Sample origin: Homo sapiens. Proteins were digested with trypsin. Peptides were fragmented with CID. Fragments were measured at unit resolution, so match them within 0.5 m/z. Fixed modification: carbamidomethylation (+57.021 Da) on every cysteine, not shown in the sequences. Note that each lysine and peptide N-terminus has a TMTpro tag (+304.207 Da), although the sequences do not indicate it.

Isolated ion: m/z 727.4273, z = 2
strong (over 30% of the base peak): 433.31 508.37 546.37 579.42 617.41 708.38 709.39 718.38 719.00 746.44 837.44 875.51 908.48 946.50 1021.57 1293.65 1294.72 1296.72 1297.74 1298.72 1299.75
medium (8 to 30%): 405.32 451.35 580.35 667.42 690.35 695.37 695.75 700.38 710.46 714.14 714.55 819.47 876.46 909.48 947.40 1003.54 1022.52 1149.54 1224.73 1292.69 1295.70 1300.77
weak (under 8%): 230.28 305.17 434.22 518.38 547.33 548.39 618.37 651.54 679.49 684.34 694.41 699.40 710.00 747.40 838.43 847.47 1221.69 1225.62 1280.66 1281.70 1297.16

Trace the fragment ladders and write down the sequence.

The precursor has m/z 727.4273 and charge 2+, which gives a neutral mass of 1452.840 Da.

y ions in order from the C-terminus, measured from water plus a proton (19.018):
y1 451.35: +432.33 = K(+304.21)
y2 508.37: +57.02 = G
y3 579.42: +71.05 = A
y4 708.38: +128.96 = E
y5 837.44: +129.06 = E
y6 908.48: +71.04 = A
y7 1021.57: +113.09 = L/I
Delta (MH+ - last y): 432.28 = Q with the terminal +304.21

b-ion series, N-terminus onward, starting at 1.007 (a proton):
b1 433.31: +432.30 = Q with the terminal +304.21
b2 546.37: +113.06 = L/I
b3 617.41: +71.04 = A
b4 746.44: +129.03 = E
b5 875.51: +129.07 = E
b6 946.50: +70.99 = A
b7 1003.54: +57.04 = G
From the last b ion to the whole peptide (MH+ - H2O): 432.30 = K(+304.21)

The matching sequence is QLAEEAGK, which has a calculated mass of 1452.843 Da. Caveat: nothing in these steps tells L from I.

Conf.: firm, 99%
Peaks accounted for: 451.35 is y1 | 508.37 is y2 | 579.42 is y3 | 708.38 is y4 | 837.44 is y5 | 908.48 is y6 | 1021.57 is y7 | 433.31 is b1 | 546.37 is b2 | 617.41 is b3 | 746.44 is b4 | 875.51 is b5 | 946.50 is b6 | 1003.54 is b7 | 690.35 is y4-H2O | 819.47 is y5-H2O | 405.32 is a1 | 518.38 is a2 | 847.47 is a5 | 718.38 is precursor-H2O++ | 547.33 is b2 13C | 580.35 is y3 13C | 618.37 is b3 13C | 747.40 is b4 13C | 838.43 is y5 13C | 876.46 is b5 13C | 909.48 is y6 13C | 947.40 is b6 13C | 1022.52 is y7 13C